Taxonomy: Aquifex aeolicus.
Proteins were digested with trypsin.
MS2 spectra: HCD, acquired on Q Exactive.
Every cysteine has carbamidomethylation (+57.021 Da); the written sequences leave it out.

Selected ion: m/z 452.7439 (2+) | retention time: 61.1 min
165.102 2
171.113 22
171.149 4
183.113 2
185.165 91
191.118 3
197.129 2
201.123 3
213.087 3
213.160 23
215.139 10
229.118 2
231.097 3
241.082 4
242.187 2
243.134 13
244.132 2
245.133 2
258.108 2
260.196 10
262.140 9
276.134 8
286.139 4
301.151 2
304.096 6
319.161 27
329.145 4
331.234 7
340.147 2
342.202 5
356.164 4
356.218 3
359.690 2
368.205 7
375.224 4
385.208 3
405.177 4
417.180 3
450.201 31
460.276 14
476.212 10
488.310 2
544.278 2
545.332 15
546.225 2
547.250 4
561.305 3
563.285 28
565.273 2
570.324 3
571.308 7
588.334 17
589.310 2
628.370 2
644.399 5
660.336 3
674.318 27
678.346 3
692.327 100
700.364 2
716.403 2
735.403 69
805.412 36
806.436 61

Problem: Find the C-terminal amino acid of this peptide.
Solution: That is lysine (K).

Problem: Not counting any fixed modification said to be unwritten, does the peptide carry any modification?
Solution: No.

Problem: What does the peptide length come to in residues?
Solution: 8 amino acid residues.

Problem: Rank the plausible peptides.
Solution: {"VIELMGDK": "99%"}

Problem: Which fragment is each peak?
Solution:
ion	m/z
a2	185.165
b2	213.160
int(IE-CO)	215.139
int(IE)	243.134
int(LM)	245.133
y2	262.140
y3-H2O	301.151
int(MGD)	304.096
y3	319.161
b3	342.202
int(IEL)	356.218
int(LMGD)	417.180
y4	450.201
y5	563.285
y6-H2O	674.318
y6	692.327
y7	805.412
Probable second peptide in the scan: VAFQEALK [z=2] - b2 171.113, y2 260.196, y3 331.234, y4 460.276, y5 588.334, y6 735.403, y7 806.436